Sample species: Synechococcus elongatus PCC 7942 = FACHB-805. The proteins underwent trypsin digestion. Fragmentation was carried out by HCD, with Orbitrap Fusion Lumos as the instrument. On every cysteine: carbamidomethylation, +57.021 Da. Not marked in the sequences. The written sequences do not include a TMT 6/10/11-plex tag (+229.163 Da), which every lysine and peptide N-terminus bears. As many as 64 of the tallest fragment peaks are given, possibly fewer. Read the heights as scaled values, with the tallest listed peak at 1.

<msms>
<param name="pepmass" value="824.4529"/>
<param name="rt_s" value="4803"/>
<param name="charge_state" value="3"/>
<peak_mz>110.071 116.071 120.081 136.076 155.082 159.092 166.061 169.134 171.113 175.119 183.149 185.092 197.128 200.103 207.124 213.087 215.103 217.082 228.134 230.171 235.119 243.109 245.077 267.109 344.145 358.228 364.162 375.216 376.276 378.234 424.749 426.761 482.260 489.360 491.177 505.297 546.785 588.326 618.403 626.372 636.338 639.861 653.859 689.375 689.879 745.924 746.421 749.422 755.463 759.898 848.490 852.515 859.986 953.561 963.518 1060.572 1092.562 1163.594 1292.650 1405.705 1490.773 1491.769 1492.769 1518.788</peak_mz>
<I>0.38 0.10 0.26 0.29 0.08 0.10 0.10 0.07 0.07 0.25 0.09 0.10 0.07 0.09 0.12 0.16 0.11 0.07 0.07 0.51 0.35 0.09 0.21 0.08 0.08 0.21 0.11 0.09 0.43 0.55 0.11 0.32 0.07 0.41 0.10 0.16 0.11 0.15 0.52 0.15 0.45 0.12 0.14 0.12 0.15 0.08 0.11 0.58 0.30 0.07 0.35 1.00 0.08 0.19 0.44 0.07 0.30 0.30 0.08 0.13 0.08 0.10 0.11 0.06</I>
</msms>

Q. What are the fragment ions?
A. {"376.276": "y1", "489.360": "y2", "618.403": "y3", "755.463": "y4", "378.234": "y4^2+", "852.515": "y5", "426.761": "y5^2+", "953.561": "y6", "358.228": "b1", "505.297": "b2", "636.338": "b3", "749.422": "b4", "848.490": "b5", "963.518": "b6", "1092.562": "b7", "1163.594": "b8", "1405.705": "b10", "1518.788": "b11", "1490.773": "a11", "200.103": "internal AQ", "207.124": "internal PH-28", "215.103": "internal VD", "217.082": "internal DE-28", "228.134": "internal NL", "235.119": "internal PH", "243.109": "internal QN", "245.077": "internal DE", "267.109": "internal HE", "344.145": "internal VDE", "364.162": "internal PHE", "110.071": "imm. H", "120.081": "imm. F", "230.171": "cleaved tag", "1491.769": "a11 isotope", "1492.769": "a11 2nd isotope"}

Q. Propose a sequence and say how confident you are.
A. QFMIVDEAQNLTPHEIK [99%]

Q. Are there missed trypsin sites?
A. Zero.

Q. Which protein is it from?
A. Nucleotide binding protein, PINc (SEA0005, Q935Z1), residues 359 to 375; it is shared, with other genes numbering 1.

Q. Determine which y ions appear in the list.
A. y1, y2, y3, y4, y5 and y6.

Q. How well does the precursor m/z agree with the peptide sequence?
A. The computed m/z is 824.4505; the error is therefore +2.9 ppm.